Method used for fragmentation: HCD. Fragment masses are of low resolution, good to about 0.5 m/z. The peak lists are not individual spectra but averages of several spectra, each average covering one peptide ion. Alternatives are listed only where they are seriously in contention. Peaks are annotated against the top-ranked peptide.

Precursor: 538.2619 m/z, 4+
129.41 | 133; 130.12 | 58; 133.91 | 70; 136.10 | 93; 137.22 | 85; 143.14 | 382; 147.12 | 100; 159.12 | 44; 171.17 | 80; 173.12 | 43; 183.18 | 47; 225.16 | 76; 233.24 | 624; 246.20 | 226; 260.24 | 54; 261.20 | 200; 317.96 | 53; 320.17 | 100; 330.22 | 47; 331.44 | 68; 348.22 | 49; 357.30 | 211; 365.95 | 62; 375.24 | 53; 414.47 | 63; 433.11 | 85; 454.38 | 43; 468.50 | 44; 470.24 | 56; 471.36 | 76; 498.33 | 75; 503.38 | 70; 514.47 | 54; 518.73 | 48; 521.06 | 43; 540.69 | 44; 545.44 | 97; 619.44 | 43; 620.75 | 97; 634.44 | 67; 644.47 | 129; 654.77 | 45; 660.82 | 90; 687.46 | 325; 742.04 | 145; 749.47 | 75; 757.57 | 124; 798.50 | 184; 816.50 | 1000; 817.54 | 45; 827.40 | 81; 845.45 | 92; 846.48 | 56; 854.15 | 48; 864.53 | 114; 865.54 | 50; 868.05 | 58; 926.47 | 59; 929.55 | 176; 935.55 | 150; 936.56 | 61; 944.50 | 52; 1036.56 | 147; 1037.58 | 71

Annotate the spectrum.
147.12 -> y1+; 246.20 -> y2+; 375.24 -> y3+; 503.38 -> y4+; 634.44 -> y5+; 749.47 -> y6+; 864.53 -> y7+; 433.11 -> y7++; 935.55 -> y8+; 1036.56 -> y9+; 518.73 -> y9++; 742.04 -> y13++; 854.15 -> y15++; 660.82 -> y17+++; 171.17 -> b2+; 130.12 -> y1-NH3+; 357.30 -> y3-H2O+; 143.14 -> a2+; 136.10 -> imm Y; 865.54 -> y7+ isotope; 936.56 -> y8+ isotope; 1037.58 -> y9+ isotope

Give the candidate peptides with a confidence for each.
AVC[+57.0215]LSHPYSVTADDMKEVK
Confidence: 99%

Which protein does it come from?
Endo-1,3;1,4-beta-D-glucanase (Q9ZT66), residues 169 to 187.

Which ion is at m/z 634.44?
m/z 634.44: y5+, the last 5 residues (MKEVK), charge 1+.